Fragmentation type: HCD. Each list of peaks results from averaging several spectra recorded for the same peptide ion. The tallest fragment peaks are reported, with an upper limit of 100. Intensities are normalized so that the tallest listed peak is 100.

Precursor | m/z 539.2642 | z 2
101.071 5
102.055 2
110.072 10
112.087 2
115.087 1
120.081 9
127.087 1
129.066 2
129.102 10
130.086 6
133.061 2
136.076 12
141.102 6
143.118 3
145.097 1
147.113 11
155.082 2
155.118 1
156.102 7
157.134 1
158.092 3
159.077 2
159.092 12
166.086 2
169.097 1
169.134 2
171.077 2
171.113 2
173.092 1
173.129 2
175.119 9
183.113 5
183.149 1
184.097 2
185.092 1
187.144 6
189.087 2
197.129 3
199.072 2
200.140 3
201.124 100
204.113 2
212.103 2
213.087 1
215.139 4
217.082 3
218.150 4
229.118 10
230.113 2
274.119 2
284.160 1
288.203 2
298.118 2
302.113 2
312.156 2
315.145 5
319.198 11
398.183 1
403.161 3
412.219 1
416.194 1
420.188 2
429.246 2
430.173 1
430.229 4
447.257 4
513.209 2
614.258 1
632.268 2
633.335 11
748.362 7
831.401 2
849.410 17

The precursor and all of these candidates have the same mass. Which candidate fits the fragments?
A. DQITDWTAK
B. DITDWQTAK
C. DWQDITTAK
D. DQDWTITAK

Candidate B.

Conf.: confident, 99%
Annotation: 101.071 immonium Q; 129.102 y1-H2O; 130.086 y1-NH3; 145.097 int. TA-CO; 147.113 y1; 155.082 int. TA-H2O; 159.092 immonium W; 173.092 int. TA; 187.144 int. IT-CO; 189.087 int. TD-CO; 197.129 int. IT-H2O; 199.072 int. TD-H2O; 200.140 y2-H2O; 201.124 a2; 212.103 int. QT-H2O; 215.139 int. IT; 217.082 int. TD; 218.150 y2; 229.118 b2; 230.113 int. QT; 274.119 int. DW-CO; 302.113 int. DW; 312.156 b3-H2O; 315.145 int. WQ; 319.198 y3; 398.183 int. WQT-H2O; 403.161 int. TDW; 416.194 int. WQT; 429.246 y4-H2O; 430.173 int. DWQ; 430.229 y4-NH3; 447.257 y4; 633.335 y5; 748.362 y6; 831.401 y7-H2O; 849.410 y7